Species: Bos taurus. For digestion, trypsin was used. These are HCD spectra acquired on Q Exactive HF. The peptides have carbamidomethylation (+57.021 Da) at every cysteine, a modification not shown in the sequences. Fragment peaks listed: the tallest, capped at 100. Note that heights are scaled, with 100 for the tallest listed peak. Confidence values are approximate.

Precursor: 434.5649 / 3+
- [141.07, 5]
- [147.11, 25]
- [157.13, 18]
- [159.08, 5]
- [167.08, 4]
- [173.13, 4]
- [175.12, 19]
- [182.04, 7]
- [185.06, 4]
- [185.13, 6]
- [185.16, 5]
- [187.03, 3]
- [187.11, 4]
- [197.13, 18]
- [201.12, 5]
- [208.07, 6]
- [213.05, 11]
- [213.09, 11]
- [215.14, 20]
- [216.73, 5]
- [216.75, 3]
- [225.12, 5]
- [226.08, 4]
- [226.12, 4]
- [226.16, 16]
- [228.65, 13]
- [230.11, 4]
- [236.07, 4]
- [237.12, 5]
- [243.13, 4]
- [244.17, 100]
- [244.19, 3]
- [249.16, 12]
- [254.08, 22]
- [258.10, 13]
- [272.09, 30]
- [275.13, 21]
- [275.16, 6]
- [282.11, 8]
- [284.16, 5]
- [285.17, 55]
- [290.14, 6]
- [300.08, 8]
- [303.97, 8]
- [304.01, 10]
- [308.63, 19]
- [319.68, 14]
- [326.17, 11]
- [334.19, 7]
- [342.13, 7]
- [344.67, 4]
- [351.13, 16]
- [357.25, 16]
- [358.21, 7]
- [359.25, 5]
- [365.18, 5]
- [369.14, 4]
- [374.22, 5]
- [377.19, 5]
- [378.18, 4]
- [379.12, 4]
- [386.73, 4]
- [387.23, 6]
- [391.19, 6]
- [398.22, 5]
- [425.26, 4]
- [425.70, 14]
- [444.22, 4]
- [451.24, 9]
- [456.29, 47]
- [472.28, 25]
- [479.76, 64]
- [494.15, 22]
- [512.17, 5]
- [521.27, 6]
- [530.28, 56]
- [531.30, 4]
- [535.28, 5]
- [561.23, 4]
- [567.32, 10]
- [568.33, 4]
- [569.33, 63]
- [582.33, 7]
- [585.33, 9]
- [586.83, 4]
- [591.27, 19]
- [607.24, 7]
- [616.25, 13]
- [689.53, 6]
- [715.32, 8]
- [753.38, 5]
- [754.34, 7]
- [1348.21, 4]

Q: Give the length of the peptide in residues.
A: 11 residues in total.

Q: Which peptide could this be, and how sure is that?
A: ELTGERLEQAR (99%)

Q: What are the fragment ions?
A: y1+ 175.12 | a2+ 215.14 | b2-H2O+ 225.12 | b2+ 243.13 | b3-H2O+ 326.17 | y3+ 374.22 | y6++ 386.73 | y7++ 451.24 | y8++ 479.76 | y9-H2O++ 521.27 | y9++ 530.28 | y10++ 586.83